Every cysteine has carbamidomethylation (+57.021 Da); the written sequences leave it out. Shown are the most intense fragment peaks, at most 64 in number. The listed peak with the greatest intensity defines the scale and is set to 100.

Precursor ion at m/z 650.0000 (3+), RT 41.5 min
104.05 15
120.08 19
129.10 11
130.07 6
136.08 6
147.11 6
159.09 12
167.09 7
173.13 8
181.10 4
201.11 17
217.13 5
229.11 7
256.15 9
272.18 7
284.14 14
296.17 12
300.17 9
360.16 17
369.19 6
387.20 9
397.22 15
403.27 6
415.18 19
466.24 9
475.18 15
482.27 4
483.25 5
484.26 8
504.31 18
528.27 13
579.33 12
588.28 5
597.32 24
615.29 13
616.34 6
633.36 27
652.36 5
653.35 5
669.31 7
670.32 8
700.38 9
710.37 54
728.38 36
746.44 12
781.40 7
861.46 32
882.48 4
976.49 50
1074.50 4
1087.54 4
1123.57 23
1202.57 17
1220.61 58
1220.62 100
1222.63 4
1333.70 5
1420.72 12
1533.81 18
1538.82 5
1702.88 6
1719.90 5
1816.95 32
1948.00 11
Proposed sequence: MPWLSIPFDDLETQKK [0.99]
Elemental formula: C90H138N20O26S | Monoisotopic mass: 1946.9812 Da | Error: -1.5 ppm | Intensity explained: 70% | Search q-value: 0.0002 | Order not shown by the fragments: Q14-K15
Ions assigned: 1220.62 [y(10)] | 710.37 [b(6)-H2O] | 976.49 [y(8)] | 728.38 [b(6)] | 861.46 [y(7)] | 1816.95 [y(15)] | 633.36 [y(5)] | 1123.57 [y(9)] | 120.08 [imm. F] | 415.18 [b(3)] | 504.31 [y(4)] | 1533.81 [y(13)] | 360.16 [int(PFD)] | 1202.57 [b(10)] | 397.22 [int(PWL)] | 104.05 [imm. M] | 475.18 [int(PFDD)] | 528.27 [b(4)] | 615.29 [b(5)] | 1420.72 [y(12)] | 159.09 [imm. W] | 746.44 [y(6)] | 1948.00 [precursor] | 387.20 [int(WLS)] | 300.17 [int(WL)] | 700.38 [a(6)] | 272.18 [int(WL-CO)] | 369.19 [int(WLS-H2O)] | 147.11 [y(1)] | 1702.88 [y(14)-NH3] | 616.34 [y(5)-NH3] | 403.27 [y(3)] | 1719.90 [y(14)] | 1333.70 [y(11)] | 1087.54 [b(9)]

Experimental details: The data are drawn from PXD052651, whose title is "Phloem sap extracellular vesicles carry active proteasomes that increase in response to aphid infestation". This sample is of Cucumis melo var. momordica origin. Sample conditions: material: phloem sap extracellular vesicles. The sample was digested using trypsin. Note that the instrument was TripleTOF 5600.